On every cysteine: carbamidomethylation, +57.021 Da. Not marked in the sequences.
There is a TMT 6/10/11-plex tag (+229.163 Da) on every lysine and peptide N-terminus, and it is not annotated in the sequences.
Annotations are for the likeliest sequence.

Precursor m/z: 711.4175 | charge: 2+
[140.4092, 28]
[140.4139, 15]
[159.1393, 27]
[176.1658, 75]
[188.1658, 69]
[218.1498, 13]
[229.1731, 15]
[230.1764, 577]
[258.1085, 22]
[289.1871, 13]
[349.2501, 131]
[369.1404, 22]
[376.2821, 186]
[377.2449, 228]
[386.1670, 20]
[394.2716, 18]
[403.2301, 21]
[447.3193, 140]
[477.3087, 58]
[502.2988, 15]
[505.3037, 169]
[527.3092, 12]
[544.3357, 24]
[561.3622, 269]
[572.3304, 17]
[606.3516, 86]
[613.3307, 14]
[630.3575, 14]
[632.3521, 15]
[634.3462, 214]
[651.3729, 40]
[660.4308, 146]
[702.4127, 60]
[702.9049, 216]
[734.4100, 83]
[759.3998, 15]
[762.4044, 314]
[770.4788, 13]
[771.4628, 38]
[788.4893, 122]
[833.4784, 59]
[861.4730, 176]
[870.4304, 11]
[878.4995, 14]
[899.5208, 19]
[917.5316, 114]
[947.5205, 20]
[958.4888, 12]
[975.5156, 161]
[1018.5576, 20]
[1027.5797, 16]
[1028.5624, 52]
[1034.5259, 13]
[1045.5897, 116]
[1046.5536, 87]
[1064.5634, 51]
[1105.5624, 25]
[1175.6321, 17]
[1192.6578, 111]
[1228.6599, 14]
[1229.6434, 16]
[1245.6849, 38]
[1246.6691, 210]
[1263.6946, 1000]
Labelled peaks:
376.2821,y1+
447.3193,y2+
561.3622,y3+
660.4308,y4+
788.4893,y5+
917.5316,y6+
1045.5897,y7+
377.2449,b1+
505.3037,b2+
634.3462,b3+
762.4044,b4+
861.4730,b5+
975.5156,b6+
1046.5536,b7+
544.3357,y3-NH3+
771.4628,y5-NH3+
899.5208,y6-H2O+
1027.5797,y7-H2O+
1028.5624,y7-NH3+
958.4888,b6-NH3+
349.2501,a1+
477.3087,a2+
606.3516,a3+
734.4100,a4+
833.4784,a5+
947.5205,a6+
1018.5576,a7+
702.4127,precursor-H2O++
702.9049,precursor-NH3++
258.1085,internal QE
Rank 1: FQEQVNAK [very strong]
Chemical formula: C58[13C]8H106N14[15N]2O18
Calculated mass: 1420.8080 Da
Mass error: +8.7 ppm
Bonds covered: 7 of 7
Protein's organism: Escherichia coli
Measured neutral mass: 1420.820 Da
Order taken from the database: none

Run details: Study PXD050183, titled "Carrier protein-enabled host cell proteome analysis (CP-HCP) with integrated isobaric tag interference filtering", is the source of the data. This sample is of Escherichia coli origin. Conditions of this sample: strain: DH5-alpha; material: cell lysate digest; medium: LB broth. Proteolysis: trypsin. For these measurements the instrument was Orbitrap Fusion and fragmentation was done by HCD.